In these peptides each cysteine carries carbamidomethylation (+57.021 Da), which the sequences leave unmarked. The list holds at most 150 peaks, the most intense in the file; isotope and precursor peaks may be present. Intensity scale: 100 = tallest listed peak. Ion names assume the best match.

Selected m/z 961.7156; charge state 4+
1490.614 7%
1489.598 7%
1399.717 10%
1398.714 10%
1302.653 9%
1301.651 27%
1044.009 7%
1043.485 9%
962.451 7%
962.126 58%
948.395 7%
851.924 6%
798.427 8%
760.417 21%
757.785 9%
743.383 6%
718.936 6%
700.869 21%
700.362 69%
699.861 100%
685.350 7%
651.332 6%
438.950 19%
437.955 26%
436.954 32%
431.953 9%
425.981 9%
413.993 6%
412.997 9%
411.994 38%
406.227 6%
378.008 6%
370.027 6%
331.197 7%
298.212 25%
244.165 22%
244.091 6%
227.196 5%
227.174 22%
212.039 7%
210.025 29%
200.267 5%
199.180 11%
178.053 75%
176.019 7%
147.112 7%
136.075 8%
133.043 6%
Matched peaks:
m/z 133.04: imm. C(cam)
m/z 147.11: y1
m/z 199.18: a2
m/z 227.17: b2
m/z 244.09: NE internal
m/z 244.17: y2
m/z 298.21: b3
m/z 331.20: y3
m/z 651.33: y14++
m/z 699.86: y15++
m/z 700.36: y15++ iso1
m/z 700.87: y15++ iso2
m/z 743.38: y16++
m/z 760.42: y8
m/z 798.43: b9
m/z 1043.49: b22++
m/z 1301.65: y14
m/z 1302.65: y14 iso1
m/z 1398.71: y15
m/z 1399.72: y15 iso1
Suggested sequence: LLAVDSGAAPSDDKGSSAVTNELCSPPGSSNVAGTSLSPK
Assignment confidence: 0.90
Could also be: none found
Mods: only the fixed ones; Error: -3.8 ppm; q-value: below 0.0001; Source protein: Nascent polypeptide-associated complex subunit alpha, muscle-specific form (Naca, P70670); Residues: 331-370; Residues whose order the peaks leave open: V4-A9, P10-E22, L23-C24, P27-V32, A33-L37

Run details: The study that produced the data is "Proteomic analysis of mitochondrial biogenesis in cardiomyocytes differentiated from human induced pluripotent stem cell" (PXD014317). The study covers Homo sapiens and Mus musculus. Protease for the digest: trypsin. Measurements were performed with Q Exactive as the instrument.